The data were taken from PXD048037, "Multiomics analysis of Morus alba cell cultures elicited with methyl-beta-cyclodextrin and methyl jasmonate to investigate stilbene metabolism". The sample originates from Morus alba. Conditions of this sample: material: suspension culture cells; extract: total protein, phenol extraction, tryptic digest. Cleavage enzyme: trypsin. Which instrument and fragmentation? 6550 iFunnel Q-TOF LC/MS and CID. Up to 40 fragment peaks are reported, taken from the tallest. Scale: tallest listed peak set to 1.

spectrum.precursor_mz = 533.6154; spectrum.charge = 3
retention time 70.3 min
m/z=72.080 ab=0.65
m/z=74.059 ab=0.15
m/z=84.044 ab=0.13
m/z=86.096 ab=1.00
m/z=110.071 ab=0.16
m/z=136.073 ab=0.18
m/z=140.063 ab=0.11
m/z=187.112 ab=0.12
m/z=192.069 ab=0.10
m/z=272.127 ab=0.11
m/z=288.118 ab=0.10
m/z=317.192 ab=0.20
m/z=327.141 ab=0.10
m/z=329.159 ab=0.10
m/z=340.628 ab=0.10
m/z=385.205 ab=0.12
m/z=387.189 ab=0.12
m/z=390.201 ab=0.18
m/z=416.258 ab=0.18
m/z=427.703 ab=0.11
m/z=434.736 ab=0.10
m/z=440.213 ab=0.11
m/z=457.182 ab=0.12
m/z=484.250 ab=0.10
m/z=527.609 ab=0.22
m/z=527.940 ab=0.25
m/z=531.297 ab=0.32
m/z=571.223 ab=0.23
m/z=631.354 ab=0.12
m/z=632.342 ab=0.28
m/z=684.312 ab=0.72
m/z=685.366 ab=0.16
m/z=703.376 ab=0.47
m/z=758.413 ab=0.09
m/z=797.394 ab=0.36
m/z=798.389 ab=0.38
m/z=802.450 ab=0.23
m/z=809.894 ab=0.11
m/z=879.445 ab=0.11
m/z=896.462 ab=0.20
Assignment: DGHFNILVATDVAAR
Match confidence: 0.99
Next best: -
PTMs: none
Molecular formula: C70H111N21O22
Theoretical neutral mass: 1597.8213 Da
Explained intensity: 75%
Cleavages seen: 9 of 14
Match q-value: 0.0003
Residues whose order the peaks leave open: D1-F4, A13-R15
Annotation:
ion	m/z
y3	317.192
y4	416.258
y5	531.297
y6	632.342
y7	703.376
y8	802.450
b4	457.182
b5	571.223
b6	684.312
b7	797.394
b8	896.462
b9++	484.250
y7-H2O	685.366
b7-H2O++	390.201
b8-NH3	879.445
precursor-H2O+++	527.609
precursor-NH3+++	527.940
int. ATD	288.118
int. VATD	387.189
imm V	72.080
imm T	74.059
imm L/I	86.096
imm H	110.071